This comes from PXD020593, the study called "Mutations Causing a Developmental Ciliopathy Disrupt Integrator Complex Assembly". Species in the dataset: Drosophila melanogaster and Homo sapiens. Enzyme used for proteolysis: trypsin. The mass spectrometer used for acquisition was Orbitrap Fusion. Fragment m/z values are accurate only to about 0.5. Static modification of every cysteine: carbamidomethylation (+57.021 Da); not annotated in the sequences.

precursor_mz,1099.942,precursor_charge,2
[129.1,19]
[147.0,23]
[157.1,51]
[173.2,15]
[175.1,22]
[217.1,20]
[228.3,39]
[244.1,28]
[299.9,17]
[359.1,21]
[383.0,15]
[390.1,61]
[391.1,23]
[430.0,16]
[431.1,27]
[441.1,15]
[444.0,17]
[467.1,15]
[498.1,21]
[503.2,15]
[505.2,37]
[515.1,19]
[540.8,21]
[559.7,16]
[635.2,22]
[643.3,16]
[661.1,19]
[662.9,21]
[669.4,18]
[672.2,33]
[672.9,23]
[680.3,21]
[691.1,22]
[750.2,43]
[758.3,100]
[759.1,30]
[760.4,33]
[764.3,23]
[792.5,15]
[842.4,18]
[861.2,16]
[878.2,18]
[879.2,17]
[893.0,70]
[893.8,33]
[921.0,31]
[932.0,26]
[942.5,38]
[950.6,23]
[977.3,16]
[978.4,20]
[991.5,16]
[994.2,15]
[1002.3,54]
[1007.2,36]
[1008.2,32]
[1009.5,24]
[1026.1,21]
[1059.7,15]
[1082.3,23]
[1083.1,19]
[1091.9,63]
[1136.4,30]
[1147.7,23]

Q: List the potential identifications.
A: AIDDGAEFDEEEEEDDSKR, 99%

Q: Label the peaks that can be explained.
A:
* 175.1 = y1
* 390.1 = y3
* 505.2 = y4
* 878.2 = y7
* 1007.2 = y8
* 1136.4 = y9
* 764.3 = y12^2
* 893.0 = y15^2
* 950.6 = y16^2
* 299.9 = b3
* 672.2 = b7
* 861.2 = y7-NH3
* 157.1 = a2
* 515.1 = a6
* 1091.9 = precursor-NH3^2
* 391.1 = y3+i

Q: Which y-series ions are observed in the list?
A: y1, y3, y4, y7, y8, y9, y12, y15 and y16.

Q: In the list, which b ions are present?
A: b3 and b7.

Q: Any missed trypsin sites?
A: 1 altogether: after K18.

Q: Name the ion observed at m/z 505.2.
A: What appears at m/z 505.2 is y4, namely the last 4 residues (DSKR), charge 1+.